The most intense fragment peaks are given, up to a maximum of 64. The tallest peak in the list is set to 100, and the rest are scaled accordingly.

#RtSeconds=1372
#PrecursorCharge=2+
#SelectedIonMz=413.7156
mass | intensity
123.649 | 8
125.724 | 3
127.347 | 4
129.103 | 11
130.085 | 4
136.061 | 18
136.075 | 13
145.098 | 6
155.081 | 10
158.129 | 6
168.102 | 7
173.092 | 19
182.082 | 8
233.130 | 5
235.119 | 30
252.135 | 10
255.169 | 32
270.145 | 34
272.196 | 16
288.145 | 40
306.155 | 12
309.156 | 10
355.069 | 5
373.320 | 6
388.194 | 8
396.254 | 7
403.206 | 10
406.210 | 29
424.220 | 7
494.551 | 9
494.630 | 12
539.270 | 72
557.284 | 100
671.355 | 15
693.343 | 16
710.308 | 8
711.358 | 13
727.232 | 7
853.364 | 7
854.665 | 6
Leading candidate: HPAPPGPGP
Reliability: 99%
Mods: none; Elemental formula: C38H55N11O10; Calculated monoisotopic mass: 825.4133 Da; Precursor mass error: +4.0 ppm; Share of listed intensity explained: 64%; Cleavages seen: 6 of 8; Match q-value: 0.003; Source protein: Pro-neuregulin-2, membrane-bound isoform (NRG2, O14511); Protein positions: 650-658; Order not fixed by the main ion series: H1-P2, P5-G6
Ions assigned: 155.081 = y2-H2O+; 173.092 = y2+; 235.119 = b2+; 252.135 = y3-H2O+; 270.145 = y3+; 288.145 = b3-H2O+; 306.155 = b3+; 309.156 = y4-H2O+; 403.206 = b4+; 406.210 = internal PPGPG; 424.220 = y5+; 539.270 = b6-H2O+; 557.284 = b6+; 693.343 = b8-H2O+; 711.358 = b8+

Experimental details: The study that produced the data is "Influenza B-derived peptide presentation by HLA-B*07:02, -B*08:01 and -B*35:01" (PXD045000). Sample: Homo sapiens. Note that the peptides were measured with no protease digestion. Instrument | Q Exactive.